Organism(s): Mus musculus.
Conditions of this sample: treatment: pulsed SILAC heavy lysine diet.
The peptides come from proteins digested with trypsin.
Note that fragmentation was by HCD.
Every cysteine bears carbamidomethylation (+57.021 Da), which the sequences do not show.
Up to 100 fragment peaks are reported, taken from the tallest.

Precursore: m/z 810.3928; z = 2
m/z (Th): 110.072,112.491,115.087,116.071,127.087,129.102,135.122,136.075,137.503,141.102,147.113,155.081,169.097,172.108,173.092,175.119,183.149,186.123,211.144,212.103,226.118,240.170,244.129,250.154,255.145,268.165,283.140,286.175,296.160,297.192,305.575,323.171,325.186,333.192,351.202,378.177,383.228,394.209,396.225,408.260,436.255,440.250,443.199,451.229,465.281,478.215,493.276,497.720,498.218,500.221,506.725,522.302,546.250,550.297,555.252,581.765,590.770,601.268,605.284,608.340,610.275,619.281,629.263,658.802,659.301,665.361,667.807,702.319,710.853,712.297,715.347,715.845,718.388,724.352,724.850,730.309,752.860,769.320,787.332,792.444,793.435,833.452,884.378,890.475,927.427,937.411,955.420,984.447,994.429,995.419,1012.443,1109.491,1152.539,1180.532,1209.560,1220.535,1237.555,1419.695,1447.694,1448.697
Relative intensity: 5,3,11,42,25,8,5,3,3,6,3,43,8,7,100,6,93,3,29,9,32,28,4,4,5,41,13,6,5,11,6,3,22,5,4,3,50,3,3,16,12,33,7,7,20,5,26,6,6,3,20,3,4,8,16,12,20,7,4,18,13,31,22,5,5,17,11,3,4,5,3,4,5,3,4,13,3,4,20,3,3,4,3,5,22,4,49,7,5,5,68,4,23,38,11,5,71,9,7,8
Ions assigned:
mz,ion
116.071,y1
141.102,internal-PA-CO
155.081,y2-H2O
169.097,internal-PA
173.092,y2
183.149,internal-PI-CO
211.144,internal-PI
226.118,internal-GPA
268.165,y3-H2O
283.140,internal-GPAG
286.175,y3
323.171,internal-PAGP
325.186,internal-GPIG
383.228,y4
394.209,internal-PAGPA
436.255,internal-PAGPI
440.250,y5
443.199,b4
451.229,internal-PAGPAG
478.215,b10^2
493.276,internal-PAGPIG
497.720,b11-H2O^2
498.218,b11-H2O^2 M+1
500.221,b5
506.725,b11^2
546.250,b12-H2O^2
555.252,b12^2
581.765,b13-H2O^2
590.770,b13^2
601.268,a6
608.340,y7
610.275,b14-H2O^2
619.281,b14^2
629.263,b6
658.802,b15-H2O^2
659.301,b15-H2O^2 M+1
665.361,y8
667.807,b15^2
702.319,a7
712.297,b7-H2O
715.347,b16-H2O^2
715.845,b16-H2O^2 M+1
724.352,b16^2
724.850,b16^2 M+1
730.309,b7
752.860,b17^2
769.320,b8-H2O
787.332,b8
833.452,y10
884.378,b9
890.475,y11
927.427,a10
937.411,b10-H2O
955.420,b10
984.447,a11
994.429,b11-H2O
995.419,b11-NH3
1012.443,b11
1109.491,b12
1152.539,a13
1180.532,b13
1209.560,a14
1220.535,b14-NH3
1237.555,b14
1419.695,a16
1447.694,b16
1448.697,b16 M+1
Candidate: NGDRGETGPAGPAGPIGP
Probability: 99%
Mods: none
Error: +0.7 ppm
Explained intensity: 84%
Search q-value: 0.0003
Protein: Collagen alpha-1(I) chain (Col1a1, P11087)
Cleavage: one end was not made by the enzyme
Residues whose order the peaks leave open: N1-R4